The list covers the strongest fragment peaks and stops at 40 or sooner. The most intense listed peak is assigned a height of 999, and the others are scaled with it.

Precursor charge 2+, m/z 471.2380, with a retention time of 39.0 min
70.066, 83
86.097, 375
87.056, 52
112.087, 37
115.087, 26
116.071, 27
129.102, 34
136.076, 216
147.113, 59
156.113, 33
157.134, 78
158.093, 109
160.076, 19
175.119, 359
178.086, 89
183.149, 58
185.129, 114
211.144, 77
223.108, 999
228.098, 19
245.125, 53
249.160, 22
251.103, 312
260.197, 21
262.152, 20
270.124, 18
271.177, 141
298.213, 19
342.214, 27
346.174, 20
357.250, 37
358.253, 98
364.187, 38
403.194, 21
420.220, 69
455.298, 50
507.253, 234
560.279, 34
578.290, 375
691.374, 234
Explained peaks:
m/z 175.119: y1
m/z 262.152: y2
m/z 420.220: y4
m/z 507.253: y5
m/z 578.290: y6
m/z 691.374: y7
m/z 251.103: b2
m/z 364.187: b3
m/z 158.093: y1-NH3
m/z 245.125: y2-NH3
m/z 403.194: y4-NH3
m/z 560.279: y6-H2O
m/z 346.174: b3-H2O
m/z 223.108: a2
m/z 157.134: internal LA-CO
m/z 185.129: internal LA
m/z 86.097: L/I immonium
m/z 112.087: R-NH3 immonium
m/z 136.076: Y immonium
Likeliest peptide: SYLASGTSR [very high]
PTMs: none | Elemental formula: C39H64N12O15 | Monoisotopic mass: 940.4614 Da | Error: +0.0 ppm | Intensity explained: 79% | Cleavages seen: 6 of 8 | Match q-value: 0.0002 | Measured neutral mass: 940.461 Da | Order taken from the database: S1-Y2, G6-T7

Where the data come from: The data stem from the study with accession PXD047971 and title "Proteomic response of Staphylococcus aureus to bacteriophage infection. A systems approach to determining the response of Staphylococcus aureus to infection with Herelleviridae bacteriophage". Sample origin: Staphylococcus aureus. Cells were lysed with lysostaphin and deoxycholate, reduced with TCEP, alkylated with chloroacetamide, precipitated with chloroform-methanol, digested with trypsin and desalted on C18. Analysis was by nanoLC reversed-phase C18 on a Q Exactive HF-X with nano-ESI. Sample details: strain: SA191REV (sequence type 239); material: cells; medium: LB. The protease used was trypsin.